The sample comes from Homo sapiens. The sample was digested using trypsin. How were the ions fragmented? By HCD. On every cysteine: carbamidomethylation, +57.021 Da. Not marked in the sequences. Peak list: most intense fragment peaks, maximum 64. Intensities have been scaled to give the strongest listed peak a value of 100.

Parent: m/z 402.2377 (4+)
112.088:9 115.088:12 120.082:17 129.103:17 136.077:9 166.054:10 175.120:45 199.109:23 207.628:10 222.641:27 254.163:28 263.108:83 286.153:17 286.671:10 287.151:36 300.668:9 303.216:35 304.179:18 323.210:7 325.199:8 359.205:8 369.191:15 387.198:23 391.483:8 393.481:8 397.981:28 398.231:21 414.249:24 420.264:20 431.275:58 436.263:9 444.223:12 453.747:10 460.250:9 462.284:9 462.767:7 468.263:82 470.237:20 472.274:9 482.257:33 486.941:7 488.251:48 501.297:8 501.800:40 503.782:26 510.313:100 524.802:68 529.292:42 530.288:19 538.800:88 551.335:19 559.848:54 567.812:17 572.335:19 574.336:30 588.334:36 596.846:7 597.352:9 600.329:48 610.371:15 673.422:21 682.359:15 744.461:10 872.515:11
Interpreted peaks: y1 at 175.120 | y2 at 303.216 | y3 at 431.275 | y8^2 at 510.313 | y9^2 at 559.848 | y10^2 at 610.371 | b2 at 286.153 | b3 at 387.198 | b4 at 488.251 | b7^2 at 453.747 | b8^2 at 482.257 | b9^2 at 538.800 | b10^2 at 588.334 | y3-NH3 at 414.249 | y3-NH3^2 at 207.628 | y7-NH3^2 at 420.264 | y8-NH3^2 at 501.800 | y9-NH3^2 at 551.335 | b3-H2O at 369.191 | b4-H2O at 470.237 | b9-NH3^2 at 530.288 | a3 at 359.205 | precursor-NH3^4 at 397.981 | imm. R-NH3 at 112.088 | imm. Y at 136.077 | precursor-NH3^4+i at 398.231
ID: RETTVYRGLVQKR
Estimated confidence: 0.99
Elemental formula: C69H120N24O20
Calculated monoisotopic mass: 1604.9111 Da
Error: +6.6 ppm
Share of listed intensity explained: 50%
Protein match: Surfeit locus protein 2 (SURF2, Q15527)
Position in protein: 215-227
Species: Homo sapiens